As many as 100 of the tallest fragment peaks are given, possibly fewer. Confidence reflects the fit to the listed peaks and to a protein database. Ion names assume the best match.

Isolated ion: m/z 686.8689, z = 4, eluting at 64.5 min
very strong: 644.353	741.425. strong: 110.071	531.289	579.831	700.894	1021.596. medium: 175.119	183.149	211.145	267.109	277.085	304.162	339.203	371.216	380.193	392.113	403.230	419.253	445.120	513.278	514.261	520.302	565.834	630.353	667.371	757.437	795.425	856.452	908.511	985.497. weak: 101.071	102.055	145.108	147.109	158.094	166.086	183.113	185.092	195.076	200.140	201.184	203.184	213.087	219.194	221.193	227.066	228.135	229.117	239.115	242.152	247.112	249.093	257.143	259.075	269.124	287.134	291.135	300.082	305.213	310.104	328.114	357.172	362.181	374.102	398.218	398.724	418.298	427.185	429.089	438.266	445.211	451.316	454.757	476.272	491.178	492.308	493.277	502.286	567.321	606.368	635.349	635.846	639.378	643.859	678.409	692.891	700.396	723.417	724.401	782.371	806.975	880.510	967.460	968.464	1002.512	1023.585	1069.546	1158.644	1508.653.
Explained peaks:
y1 +R	175.119
y2 +E	304.162
y3 +V	403.230
y4 +Q	531.289
y6 +PI	741.425
y6(2+)	371.216
y7 +D	856.452
y8 +E	985.497
b1 +[iTRAQ8plex]-N	419.253
b2 +T	520.302
b3 +F	667.371
b4 +Q	795.425
b5 +L	908.511
b6 +L	1021.596
b7 +H	1158.644
b7(2+)	579.831
b9(2+) +EI	700.894
b10(2+) +L	757.437
b11(2+) +V	806.975
b14(2+) +M[Oxidation]ED	1002.512
y1-17	158.094
y2-17	287.134
y4-18	513.278
y4-17	514.261
y4-18(2+)	257.143
y6-18	723.417
y6-17	724.401
y8-17	968.464
b2-18	502.286
b8-18(2+)	635.349
b8-17(2+)	635.846
a2	492.308
a3	639.378
a5	880.510
internal PI-28	183.149
internal DP-28	185.092
internal QV-28	200.140
internal PI	211.145
internal DP	213.087
internal QV	228.135
internal VE	229.117
internal HE-28	239.115
internal QL	242.152
internal VM[Oxidation]	247.112
internal M[Oxidation]E-28	249.093
internal M[Oxidation]E-18	259.075
internal HE	267.109
internal M[Oxidation]E	277.085
internal PIQ	339.203
internal QVE	357.172
internal LHE-18	362.181
internal M[Oxidation]ED-18	374.102
internal LHE	380.193
internal M[Oxidation]ED	392.113
internal PIQV	438.266
internal VM[Oxidation]ED	491.178
internal LLHE	493.277
internal PIQVE	567.321
imm(Q)	101.071
imm(E)	102.055
imm(H)	110.071
cleaved tag	305.213
Peptide call: [iTRAQ8plex]-NTFQLLHEILVM[Oxidation]EDPIQVER
Confidence: very high
Precursor mass error: -2.1 ppm
Intensity explained: 71%
Bonds covered: 17 of 19
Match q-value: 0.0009
Observed mass: 2743.446 Da

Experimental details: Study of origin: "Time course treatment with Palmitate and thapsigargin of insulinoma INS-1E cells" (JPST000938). Sample: Rattus rattus. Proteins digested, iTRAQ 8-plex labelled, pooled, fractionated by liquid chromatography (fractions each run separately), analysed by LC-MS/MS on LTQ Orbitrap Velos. Conditions of this sample: material: INS-1E insulinoma cells; strain: INS-1E. The proteins underwent trypsin digestion. Fragmentation: HCD; instrument: LTQ Orbitrap Velos.